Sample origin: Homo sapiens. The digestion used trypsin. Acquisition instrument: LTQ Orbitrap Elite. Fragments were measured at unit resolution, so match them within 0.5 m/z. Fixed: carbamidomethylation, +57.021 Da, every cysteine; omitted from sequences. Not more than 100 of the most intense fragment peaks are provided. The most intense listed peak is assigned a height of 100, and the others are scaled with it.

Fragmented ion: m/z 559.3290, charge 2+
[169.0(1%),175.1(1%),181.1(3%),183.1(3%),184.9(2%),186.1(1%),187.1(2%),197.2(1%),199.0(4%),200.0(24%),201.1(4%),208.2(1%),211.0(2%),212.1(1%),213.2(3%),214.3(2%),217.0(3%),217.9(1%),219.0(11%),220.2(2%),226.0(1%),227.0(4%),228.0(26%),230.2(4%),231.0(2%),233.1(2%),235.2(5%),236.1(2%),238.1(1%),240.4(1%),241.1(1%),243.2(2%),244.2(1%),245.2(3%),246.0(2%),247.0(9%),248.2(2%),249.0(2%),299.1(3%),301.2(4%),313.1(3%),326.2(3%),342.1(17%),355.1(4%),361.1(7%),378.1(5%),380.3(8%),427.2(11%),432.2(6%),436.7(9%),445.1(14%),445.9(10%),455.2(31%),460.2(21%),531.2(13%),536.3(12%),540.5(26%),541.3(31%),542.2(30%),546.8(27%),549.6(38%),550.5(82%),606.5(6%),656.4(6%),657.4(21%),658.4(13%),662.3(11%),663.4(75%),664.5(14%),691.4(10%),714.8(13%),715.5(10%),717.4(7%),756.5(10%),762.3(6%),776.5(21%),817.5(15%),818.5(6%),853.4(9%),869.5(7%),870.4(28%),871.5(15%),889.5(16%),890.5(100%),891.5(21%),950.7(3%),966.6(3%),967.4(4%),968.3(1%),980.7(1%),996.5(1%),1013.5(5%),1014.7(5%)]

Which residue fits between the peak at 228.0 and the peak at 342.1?
They sit 114.1 apart, and that matches asparagine (N) (residue mass 114.0).

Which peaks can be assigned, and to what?
- a2, 200.0
- b2-NH3, 211.0
- b2, 228.0
- b3, 342.1
- y3-NH3, 361.1
- y3, 378.1
- a4, 427.2
- y8-H2O²⁺, 436.7
- b4, 455.2
- parent-H2O²⁺, 550.5
- y5, 606.5
- y6, 663.4
- y6 isotope, 664.5
- y7, 776.5
- y8, 890.5
- y8 isotope, 891.5
- b9, 967.4
- b9 isotope, 968.3

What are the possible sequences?
NINIGDLNIK(+4) (firm)

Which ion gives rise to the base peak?
Ion y8 is the peak at m/z 890.5: the last 8 residues (NIGDLNIK), charge 1+.

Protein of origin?
AP-3 complex subunit sigma-2 (AP3S2, P59780), residues 176 to 185 (shared; other genes: 1).

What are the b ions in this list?
b2, b3, b4 and b9.